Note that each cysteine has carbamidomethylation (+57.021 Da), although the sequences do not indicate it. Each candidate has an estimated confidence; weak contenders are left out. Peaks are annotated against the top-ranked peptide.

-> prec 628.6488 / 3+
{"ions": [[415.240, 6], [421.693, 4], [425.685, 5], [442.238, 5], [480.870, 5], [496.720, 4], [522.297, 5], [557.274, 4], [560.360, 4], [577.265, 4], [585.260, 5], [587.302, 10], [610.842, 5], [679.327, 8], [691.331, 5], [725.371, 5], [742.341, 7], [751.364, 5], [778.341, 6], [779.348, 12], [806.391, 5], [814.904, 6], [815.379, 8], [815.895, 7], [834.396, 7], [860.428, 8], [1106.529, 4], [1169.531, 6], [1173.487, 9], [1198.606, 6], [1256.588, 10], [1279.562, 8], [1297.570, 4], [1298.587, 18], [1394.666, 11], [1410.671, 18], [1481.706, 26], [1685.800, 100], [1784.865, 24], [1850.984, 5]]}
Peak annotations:
| m/z | ion |
|---|---|
| 587.302 | y4+ |
| 1169.531 | y9+ |
| 585.260 | y9++ |
| 1297.570 | y10+ |
| 1410.671 | y11+ |
| 1481.706 | y12+ |
| 814.904 | y13++ |
| 1685.800 | y14+ |
| 1784.865 | y15+ |
| 1279.562 | y10-H2O+ |
| 806.391 | y13-NH3++ |
| 834.396 | y14-H2O++ |
Potential peptides: {"VVGFALQAEMNHFHQR": 0.99}
Share of listed intensity explained: 54% | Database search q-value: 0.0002 | Source protein: Sorting nexin-33 (SNX33, Q8WV41) | Position in protein: 522-537 | Organism: Homo sapiens | Measured neutral mass: 1882.925 Da | Residues the ladder does not order: A8-H12, F13-R16

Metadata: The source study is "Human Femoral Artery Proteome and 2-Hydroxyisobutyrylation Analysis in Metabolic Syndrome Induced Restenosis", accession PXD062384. Species sampled: Homo sapiens. The protease here was trypsin. Instrument: timsTOF Pro. Fragment m/z values are singly charged equivalents where a charge could be assigned, and as recorded otherwise.